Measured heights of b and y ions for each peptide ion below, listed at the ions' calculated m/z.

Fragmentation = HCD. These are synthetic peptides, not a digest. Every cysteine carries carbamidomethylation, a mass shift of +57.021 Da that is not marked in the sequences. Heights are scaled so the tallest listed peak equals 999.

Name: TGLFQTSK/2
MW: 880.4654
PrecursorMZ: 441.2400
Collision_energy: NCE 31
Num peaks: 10
147.11 584 y1
159.08 725 b2
272.16 317 b3
335.19 430 y3
463.25 343 y4
610.32 999 y5
648.34 472 b6
723.40 477 y6
735.37 509 b7
780.43 482 y7

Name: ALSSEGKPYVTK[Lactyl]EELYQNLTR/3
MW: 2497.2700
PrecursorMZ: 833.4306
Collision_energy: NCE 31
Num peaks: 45
175.12 336 y1
185.13 571 b2
272.16 178 b3
276.17 381 y2
316.18 23 y5^2+
359.19 22 b4
389.25 118 y3
397.71 41 y6^2+
488.24 59 b5
503.29 354 y4
545.26 24 b6
583.30 12 y9^2+
631.35 579 y5
667.35 37 b12^2+
673.35 145 b7
731.87 13 b13^2+
733.88 39 y11^2+
770.40 16 b8
783.41 37 y12^2+
794.42 999 y6
852.94 14 b15^2+
907.50 498 y7
913.47 53 y14^2+
933.47 117 b9
934.47 71 b16^2+
977.52 24 y15^2+
1006.03 97 y16^2+
1032.54 118 b10
1036.54 582 y8
1055.52 11 b18^2+
1070.55 38 y17^2+
1114.07 46 y18^2+
1133.58 156 b11
1157.58 223 y19^2+
1165.58 534 y9
1333.70 23 b12
1365.70 141 y10
1462.74 11 b13
1466.75 132 y11
1565.82 34 y12
1591.79 7 b14
1704.87 8 b15
1728.88 11 y13
1825.93 139 y14
1867.93 14 b16

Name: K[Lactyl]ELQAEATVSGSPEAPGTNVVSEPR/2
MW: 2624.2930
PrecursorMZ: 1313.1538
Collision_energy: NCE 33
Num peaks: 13
175.12 187 y1
272.17 736 y2
330.17 631 b2
443.25 374 b3
488.25 347 y4
571.31 267 b4
642.35 161 b5
1055.55 961 y10
1126.59 306 y11
1352.68 999 y13
1496.73 214 y15
1583.77 526 y16
1682.83 295 y17

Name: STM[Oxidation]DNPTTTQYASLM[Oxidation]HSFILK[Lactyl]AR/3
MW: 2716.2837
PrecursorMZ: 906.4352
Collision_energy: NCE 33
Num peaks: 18
175.12 667 y1
246.16 187 y2
336.12 144 b3
446.27 270 y3
451.15 312 b4
522.30 157 y8^2+
559.36 326 y4
672.44 213 y5
731.40 207 y12^2+
812.93 222 y13^2+
819.51 253 y6
978.01 203 y16^2+
1043.60 725 y8
1077.06 999 y18^2+
1190.64 225 y9
1303.72 174 y10
1390.75 328 y11
1461.79 204 y12

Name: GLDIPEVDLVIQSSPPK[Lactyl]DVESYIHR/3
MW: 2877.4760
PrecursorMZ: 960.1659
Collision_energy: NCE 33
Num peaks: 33
171.11 341 b2
175.12 125 y1
286.14 999 b3
312.18 79 y2
399.22 61 b4
425.26 42 y3
496.28 12 b5
588.33 34 y4
658.34 67 y10^2+
675.36 101 y5
706.86 673 y11^2+
750.38 34 y12^2+
793.89 12 y13^2+
804.40 80 y6
839.41 8 b8
857.92 12 y14^2+
903.47 144 y7
914.47 42 y15^2+
952.50 22 b9
1018.50 124 y8
1020.54 11 y17^2+
1051.57 25 b10
1078.06 8 y18^2+
1127.59 12 y19^2+
1218.61 44 y9
1240.64 209 y21^2+
1315.66 206 y10
1412.72 718 y11
1499.75 167 y12
1586.78 236 y13
1714.84 139 y14
1827.92 152 y15
1926.99 34 y16

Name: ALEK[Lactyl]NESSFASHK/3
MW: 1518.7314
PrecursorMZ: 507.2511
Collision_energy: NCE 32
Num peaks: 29
147.11 492 y1
185.13 999 b2
221.62 39 y4^2+
284.17 413 y2
295.16 296 y5^2+
314.17 191 b3
314.67 44 b5^2+
338.67 110 y6^2+
371.20 373 y3
379.19 87 b6^2+
382.19 40 y7^2+
442.24 554 y4
503.73 45 y9^2+
514.29 174 b4
539.76 54 b9^2+
575.27 33 b10^2+
589.31 504 y5
603.79 202 y10^2+
628.33 136 b5
668.31 248 y11^2+
676.34 671 y6
724.85 15 y12^2+
757.37 112 b6
763.37 529 y7
844.40 8 b7
892.42 147 y8
931.44 12 b8
1006.46 368 y9
1206.57 21 y10